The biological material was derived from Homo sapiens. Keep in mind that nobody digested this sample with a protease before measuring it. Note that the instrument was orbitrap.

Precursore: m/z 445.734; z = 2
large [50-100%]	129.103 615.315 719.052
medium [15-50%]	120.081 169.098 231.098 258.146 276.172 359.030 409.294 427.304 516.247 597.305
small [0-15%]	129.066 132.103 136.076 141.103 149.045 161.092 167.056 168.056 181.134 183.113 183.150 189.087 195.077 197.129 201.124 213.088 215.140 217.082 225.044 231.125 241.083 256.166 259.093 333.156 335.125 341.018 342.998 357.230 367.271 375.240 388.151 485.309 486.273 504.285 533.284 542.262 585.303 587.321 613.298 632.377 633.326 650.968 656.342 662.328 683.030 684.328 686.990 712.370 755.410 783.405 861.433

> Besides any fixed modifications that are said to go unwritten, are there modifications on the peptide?
No reportable modification.

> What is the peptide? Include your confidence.
EEFKVPAA
Assignment confidence: highly likely
Not ruled out: none in contention

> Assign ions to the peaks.
  615.315 b5-H2O
  258.146 y3
  120.081 imm(F)
  231.098 a2
  516.247 b4-H2O
  375.240 internal FKV
  161.092 y2
  241.083 b2-H2O
  259.093 b2
  633.326 b5
  388.151 b3-H2O
  712.370 b6-H2O
  504.285 internal EFKV
  485.309 y5
  783.405 b7-H2O
  632.377 y6

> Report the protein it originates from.
Ubiquitin-fold modifier 1 (UFM1, P61960), residues 38 to 45.